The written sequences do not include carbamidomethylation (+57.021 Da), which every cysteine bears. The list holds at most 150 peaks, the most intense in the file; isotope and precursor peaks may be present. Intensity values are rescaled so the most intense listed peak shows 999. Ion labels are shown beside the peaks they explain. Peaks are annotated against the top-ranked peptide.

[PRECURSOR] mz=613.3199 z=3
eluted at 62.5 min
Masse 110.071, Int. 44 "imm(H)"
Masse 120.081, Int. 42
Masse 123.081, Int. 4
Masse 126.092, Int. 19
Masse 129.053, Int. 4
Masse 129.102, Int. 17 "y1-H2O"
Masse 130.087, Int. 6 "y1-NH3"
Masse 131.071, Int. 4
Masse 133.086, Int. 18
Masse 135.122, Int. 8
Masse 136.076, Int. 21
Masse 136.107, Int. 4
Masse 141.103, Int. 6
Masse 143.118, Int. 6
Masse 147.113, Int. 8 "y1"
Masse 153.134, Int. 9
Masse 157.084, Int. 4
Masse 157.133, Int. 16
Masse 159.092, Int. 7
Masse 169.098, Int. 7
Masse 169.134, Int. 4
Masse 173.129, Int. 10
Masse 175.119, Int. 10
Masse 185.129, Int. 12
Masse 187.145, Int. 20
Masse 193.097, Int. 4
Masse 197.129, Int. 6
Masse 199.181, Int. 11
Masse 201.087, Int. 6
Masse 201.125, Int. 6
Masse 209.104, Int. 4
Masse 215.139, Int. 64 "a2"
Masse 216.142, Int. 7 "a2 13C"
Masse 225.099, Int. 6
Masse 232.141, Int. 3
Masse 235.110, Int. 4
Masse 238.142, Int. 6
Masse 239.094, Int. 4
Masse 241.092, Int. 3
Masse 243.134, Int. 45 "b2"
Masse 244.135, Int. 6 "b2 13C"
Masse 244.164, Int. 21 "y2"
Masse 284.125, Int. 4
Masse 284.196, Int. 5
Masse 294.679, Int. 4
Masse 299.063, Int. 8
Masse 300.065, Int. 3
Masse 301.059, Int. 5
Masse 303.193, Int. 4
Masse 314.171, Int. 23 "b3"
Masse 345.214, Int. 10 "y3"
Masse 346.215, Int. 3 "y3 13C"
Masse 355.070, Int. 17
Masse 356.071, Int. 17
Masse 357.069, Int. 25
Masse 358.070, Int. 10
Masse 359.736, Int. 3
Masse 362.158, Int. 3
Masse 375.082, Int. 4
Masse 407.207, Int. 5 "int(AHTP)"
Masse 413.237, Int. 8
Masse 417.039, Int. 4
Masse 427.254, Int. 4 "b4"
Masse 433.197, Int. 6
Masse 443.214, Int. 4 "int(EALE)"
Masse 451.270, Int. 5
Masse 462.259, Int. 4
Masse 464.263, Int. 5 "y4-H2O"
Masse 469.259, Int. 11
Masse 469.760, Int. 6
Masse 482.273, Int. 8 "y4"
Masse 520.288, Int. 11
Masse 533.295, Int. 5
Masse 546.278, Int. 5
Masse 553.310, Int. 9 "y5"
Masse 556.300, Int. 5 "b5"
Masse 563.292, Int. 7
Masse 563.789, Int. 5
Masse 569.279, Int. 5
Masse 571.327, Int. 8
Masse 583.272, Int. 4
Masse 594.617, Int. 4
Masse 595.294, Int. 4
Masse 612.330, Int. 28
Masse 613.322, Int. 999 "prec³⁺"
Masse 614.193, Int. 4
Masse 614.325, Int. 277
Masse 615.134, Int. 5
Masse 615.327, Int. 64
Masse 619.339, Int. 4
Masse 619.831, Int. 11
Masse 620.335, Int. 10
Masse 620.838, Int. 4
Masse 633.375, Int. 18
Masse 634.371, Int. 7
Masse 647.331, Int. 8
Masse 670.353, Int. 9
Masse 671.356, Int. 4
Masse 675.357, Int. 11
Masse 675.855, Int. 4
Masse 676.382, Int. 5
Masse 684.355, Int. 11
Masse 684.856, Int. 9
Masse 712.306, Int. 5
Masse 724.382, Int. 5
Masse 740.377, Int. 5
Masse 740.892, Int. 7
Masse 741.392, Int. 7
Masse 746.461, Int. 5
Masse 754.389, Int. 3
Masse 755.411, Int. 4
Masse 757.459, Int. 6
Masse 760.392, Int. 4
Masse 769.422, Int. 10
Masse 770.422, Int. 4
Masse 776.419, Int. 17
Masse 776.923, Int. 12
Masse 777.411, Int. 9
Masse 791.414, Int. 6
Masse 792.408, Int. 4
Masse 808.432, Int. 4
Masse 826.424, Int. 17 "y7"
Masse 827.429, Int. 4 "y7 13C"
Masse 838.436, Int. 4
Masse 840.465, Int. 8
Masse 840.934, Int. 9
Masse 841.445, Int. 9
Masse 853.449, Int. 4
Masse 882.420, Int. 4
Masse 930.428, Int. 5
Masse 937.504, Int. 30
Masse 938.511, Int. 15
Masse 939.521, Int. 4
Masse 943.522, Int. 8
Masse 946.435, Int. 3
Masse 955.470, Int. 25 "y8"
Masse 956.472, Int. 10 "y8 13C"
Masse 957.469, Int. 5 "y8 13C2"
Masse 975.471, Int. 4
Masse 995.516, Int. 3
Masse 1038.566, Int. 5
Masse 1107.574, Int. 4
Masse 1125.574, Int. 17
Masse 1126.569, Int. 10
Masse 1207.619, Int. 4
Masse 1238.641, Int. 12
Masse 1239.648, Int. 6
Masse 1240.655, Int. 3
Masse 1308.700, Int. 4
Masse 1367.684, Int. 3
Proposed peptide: LEALELK[Malonyl]ECLAHTPK
Probability: 99%
Alternative assignments: none found
Modified residues: malonylation on K7
Molecular formula: C80H132N20O27S
Monoisotopic mass: 1836.9292 Da
Error: +4.7 ppm
Bond coverage: 11 of 14
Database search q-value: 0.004
Source protein: Glutathione S-transferase omega-1 (Gsto1, O09131)
Position in protein: 183-197
Species: Mus musculus
Stretches of unproven order: L1-E2, L6-K7, C9-L10

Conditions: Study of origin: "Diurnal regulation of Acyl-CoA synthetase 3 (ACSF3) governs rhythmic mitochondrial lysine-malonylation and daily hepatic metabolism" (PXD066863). organism=Mus musculus. The protease used was trypsin. Spectra were recorded on Orbitrap Exploris 480 using HCD fragmentation.